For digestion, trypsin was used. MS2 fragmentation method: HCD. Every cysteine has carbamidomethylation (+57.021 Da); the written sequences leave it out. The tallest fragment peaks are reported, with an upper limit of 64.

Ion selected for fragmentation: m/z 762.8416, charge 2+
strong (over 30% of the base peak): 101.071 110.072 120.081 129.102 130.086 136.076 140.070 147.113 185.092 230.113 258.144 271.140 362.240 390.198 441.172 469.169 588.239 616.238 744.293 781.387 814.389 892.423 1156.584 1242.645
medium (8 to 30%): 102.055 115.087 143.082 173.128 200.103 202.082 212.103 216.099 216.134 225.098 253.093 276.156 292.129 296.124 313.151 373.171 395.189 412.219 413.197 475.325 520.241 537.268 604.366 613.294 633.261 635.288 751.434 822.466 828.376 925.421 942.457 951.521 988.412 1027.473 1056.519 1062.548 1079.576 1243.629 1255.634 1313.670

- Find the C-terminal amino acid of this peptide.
  Lysine (K).

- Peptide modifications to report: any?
  No, nothing to report.

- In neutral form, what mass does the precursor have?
  It comes to 1523.669 Da, via (m/z − 1.00728) × 2.

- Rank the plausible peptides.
  SEDHFQPFFNEK
How sure: confident

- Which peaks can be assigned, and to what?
  * 101.071 = imm Q
* 102.055 = imm E
* 110.072 = imm H
* 120.081 = imm F
* 129.102 = y1-H2O
* 130.086 = y1-NH3
* 147.113 = y1
* 258.144 = y2-H2O
* 276.156 = y2
* 373.171 = y3-NH3
* 390.198 = y3
* 441.172 = a4
* 469.169 = b4
* 520.241 = y4-NH3
* 537.268 = y4
* 588.239 = a5
* 616.238 = b5
* 635.288 = int. PFFNE
* 744.293 = b6
* 781.387 = y6
* 892.423 = y7-NH3
* 988.412 = b8
* 1056.519 = y8

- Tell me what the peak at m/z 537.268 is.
  What appears at m/z 537.268 is y4, namely the last 4 residues (FNEK), charge 1+.

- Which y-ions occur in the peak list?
  y1, y2, y3, y4, y6 and y8.